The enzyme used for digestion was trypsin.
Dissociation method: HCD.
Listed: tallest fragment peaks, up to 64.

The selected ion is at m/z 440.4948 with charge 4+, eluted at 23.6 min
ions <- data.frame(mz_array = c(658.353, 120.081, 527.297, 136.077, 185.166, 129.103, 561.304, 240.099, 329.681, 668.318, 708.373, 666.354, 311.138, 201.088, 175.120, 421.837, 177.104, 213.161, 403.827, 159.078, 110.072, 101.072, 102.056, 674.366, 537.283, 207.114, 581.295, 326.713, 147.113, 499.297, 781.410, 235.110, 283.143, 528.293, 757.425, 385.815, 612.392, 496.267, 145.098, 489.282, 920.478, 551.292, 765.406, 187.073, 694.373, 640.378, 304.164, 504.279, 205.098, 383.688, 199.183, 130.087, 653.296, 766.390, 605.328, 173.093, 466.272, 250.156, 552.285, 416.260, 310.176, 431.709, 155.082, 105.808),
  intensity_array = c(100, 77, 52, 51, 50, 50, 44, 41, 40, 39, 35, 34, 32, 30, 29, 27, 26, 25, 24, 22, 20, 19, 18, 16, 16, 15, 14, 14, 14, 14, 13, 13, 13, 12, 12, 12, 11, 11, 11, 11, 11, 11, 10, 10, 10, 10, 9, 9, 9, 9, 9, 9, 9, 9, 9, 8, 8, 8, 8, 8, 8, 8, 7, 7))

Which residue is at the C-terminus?
Arginine (R)

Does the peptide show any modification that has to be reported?
No modifications to list.

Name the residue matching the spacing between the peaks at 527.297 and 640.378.
The gap comes to 113.081. The residue that fits is leucine or isoleucine (L/I), residue mass 113.084.

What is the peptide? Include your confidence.
IREQIQAYVPKEER (99%)

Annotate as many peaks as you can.
- Imm-Q, 101.072
- Imm-E, 102.056
- Imm-Y, 136.077
- y1, 175.120
- y2, 304.164
- y5++, 329.681
- y8++, 496.267
- b4, 527.297
- y9-H2O++, 551.292
- y4, 561.304
- b5, 640.378
- y5, 658.353
- y6, 757.425
- y7, 920.478

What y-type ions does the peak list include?
y1, y2, y4, y5, y6, y7 and y8.

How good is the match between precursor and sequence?
Theoretical m/z = 440.4929, thus error = +4.3 ppm.

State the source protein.
Protein SCO2, mitochondrial (SCO2, P38072), residues 275 to 288.